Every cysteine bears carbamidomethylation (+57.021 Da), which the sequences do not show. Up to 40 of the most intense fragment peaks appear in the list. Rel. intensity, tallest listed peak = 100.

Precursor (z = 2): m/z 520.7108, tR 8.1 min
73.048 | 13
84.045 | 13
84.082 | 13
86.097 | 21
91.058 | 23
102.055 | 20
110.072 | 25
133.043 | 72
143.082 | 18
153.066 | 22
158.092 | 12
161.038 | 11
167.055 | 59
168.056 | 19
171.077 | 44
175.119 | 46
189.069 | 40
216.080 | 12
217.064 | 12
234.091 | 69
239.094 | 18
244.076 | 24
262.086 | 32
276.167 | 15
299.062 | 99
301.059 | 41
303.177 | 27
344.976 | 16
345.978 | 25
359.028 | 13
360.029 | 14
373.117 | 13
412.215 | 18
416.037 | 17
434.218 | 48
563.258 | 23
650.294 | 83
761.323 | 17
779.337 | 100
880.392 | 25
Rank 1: CTESEMGAR (0.99)
Chemical formula: C38H65N13O17S2
Calculated monoisotopic mass: 1039.4063 Da
Error: +0.7 ppm
Cleavages seen: 6 of 8
Protein: ATP-dependent chaperone protein ClpB (clpB, Q1D2Z9)
Protein positions: 829-837
Taxon: Myxococcus xanthus
Order taken from the database: C1-T2, G7-A8
Assigned peaks: y1 (175.119) | y3 (303.177) | y4 (434.218) | y5 (563.258) | y6 (650.294) | y7 (779.337) | b2 (262.086) | y1-NH3 (158.092) | y7-H2O (761.323) | b2-H2O (244.076) | b3-H2O (373.117) | a1 (133.043) | a2 (234.091) | internal MG (189.069) | Imm-E-H2O (84.045) | Imm-E (102.055)

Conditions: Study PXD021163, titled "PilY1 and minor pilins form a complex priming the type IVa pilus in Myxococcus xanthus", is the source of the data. The sample derives from Myxococcus xanthus DK 1622. Sample conditions: strain: DK1622 derivative. Digest: trypsin. Note that the instrument was Q Exactive.